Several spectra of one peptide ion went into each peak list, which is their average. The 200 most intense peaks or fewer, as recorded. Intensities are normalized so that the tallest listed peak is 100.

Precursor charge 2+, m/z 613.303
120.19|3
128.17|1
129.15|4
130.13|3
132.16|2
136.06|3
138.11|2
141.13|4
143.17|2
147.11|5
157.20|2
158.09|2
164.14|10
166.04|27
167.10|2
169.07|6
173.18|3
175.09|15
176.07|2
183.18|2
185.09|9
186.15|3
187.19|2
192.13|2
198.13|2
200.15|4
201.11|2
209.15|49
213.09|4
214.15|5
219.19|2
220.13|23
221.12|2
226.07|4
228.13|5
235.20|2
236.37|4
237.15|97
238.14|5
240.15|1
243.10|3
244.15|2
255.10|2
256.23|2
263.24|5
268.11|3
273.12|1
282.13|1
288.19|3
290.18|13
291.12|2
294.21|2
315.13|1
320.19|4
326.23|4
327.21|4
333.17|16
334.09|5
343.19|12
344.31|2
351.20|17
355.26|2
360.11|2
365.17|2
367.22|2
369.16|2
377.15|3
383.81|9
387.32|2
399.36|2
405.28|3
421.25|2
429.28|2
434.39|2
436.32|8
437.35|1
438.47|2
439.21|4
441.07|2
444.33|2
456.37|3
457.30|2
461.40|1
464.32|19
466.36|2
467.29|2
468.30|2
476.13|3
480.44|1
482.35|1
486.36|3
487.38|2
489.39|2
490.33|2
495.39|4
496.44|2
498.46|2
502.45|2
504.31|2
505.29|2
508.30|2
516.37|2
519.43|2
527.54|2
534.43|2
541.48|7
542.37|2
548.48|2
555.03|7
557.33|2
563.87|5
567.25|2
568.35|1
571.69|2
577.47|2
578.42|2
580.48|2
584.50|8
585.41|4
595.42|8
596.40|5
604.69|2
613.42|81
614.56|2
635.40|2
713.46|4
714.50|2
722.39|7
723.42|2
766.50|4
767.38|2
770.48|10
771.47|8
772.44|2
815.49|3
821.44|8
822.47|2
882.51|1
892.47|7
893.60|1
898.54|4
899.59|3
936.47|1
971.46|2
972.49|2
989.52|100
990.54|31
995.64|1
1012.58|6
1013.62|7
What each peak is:
175.09 y1
290.18 y2
892.47 y8
989.52 y9
237.15 b2
972.49 y9-NH3
220.13 b2-NH3
209.15 a2
893.60 y8 M+1
990.54 y9 M+1
Assignment: VHPAVSMVDDR (confidence 99%)
Chemical formula: C51H84N16O17S
Monoisotopic mass: 1224.5921 Da
Backbone bonds with an ion: 4 of 10

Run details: Species: Zea mays. Acquired with HCD fragmentation. Low-resolution MS/MS; allow 0.5 m/z on fragment masses.